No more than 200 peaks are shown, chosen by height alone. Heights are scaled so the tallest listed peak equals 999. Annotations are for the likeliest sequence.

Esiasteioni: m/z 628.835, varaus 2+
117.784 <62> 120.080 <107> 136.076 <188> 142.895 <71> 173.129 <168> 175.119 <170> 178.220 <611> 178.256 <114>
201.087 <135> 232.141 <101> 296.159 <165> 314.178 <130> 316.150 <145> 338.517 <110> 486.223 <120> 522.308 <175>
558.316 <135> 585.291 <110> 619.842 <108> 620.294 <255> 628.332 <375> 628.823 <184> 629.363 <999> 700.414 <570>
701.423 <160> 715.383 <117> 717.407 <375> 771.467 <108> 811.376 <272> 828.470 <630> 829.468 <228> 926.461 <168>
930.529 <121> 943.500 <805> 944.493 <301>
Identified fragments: y1 +R = 175.119, y2 +G = 232.141, y7 = 700.414, y9 +GA = 828.470, y10 +D = 943.500, b2 +(+42.01)-AS = 201.087, b5 +LDG = 486.223, b10 = 926.461, b3-H2O = 296.159, int. SLD = 316.150, y7 iso1 = 701.423, y9 iso1 = 829.468
Sequence: (+42.01)-ASLDGAAANLVGR
How sure: 0.99
Mods: acetylation on the N-terminus | Bond coverage: 8 of 12

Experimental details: The sample originates from Pyropia haitanensis. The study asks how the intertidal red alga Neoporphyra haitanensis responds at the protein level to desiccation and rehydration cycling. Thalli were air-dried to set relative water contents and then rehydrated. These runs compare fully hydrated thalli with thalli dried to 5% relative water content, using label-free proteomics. Sample details: material: thalli; treatment: desiccation to 5% relative water content. The digestion used trypsin. Peptides were fragmented with HCD and the spectra were recorded on Orbitrap Fusion Lumos.